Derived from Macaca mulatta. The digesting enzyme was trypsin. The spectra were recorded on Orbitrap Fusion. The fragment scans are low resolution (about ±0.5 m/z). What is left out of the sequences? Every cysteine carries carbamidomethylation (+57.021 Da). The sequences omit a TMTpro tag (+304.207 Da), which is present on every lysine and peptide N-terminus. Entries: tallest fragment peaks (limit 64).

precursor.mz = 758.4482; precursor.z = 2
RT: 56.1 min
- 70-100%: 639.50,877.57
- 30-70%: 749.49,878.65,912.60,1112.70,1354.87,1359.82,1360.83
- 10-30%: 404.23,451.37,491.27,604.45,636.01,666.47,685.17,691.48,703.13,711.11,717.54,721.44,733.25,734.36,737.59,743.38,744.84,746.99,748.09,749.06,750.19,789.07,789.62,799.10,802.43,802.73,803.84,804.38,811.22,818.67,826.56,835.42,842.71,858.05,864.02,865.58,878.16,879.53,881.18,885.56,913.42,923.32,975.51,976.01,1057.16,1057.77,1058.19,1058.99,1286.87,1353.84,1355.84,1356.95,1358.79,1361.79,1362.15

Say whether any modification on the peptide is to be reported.
No reportable modification.

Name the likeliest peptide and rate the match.
VSLSGMWK
Posterior probability: 0.99

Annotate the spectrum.
404.23  b1
451.37  y1
491.27  b2
604.45  b3
691.48  b4
749.49  p-H2O 2+
912.60  y5
913.42  y5 M+1
1112.70  y7

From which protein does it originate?
Homer protein homolog 1 (HOMER1, F7HNK9), residues 12 to 19.

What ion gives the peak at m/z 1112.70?
m/z 1112.70 represents y7, namely the last 7 residues (SLSGMWK), charge 1+.

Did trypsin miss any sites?
No missed cleavages.